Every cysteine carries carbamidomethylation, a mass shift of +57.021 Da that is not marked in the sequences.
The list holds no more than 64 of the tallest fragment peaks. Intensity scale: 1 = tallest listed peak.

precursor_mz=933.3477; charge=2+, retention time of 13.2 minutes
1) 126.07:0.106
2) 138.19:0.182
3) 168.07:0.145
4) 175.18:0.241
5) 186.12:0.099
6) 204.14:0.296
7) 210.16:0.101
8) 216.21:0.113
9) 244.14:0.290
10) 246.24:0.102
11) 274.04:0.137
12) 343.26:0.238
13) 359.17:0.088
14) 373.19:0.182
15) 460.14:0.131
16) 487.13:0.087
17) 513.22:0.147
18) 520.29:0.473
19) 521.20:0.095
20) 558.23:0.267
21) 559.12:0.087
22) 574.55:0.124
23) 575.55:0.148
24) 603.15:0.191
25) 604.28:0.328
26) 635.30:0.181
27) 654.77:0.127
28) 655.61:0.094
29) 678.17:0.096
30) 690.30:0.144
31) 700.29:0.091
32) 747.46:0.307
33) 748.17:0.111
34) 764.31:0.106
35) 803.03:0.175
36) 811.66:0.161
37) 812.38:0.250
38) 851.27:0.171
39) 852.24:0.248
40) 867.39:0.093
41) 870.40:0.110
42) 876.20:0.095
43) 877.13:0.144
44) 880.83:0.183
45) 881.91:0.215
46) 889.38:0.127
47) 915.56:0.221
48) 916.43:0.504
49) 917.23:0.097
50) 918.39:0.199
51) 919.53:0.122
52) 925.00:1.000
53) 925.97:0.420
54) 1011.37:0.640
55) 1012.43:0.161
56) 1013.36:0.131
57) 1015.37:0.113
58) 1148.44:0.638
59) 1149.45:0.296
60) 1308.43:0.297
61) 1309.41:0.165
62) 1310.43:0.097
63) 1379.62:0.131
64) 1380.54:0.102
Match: not identified

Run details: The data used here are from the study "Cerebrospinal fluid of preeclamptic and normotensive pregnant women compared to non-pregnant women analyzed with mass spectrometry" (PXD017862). The biological material was derived from Homo sapiens. The enzyme used for digestion was trypsin. Spectra from Orbitrap Fusion Lumos, fragmentation method HCD. Low-resolution MS/MS; allow 0.5 m/z on fragment masses.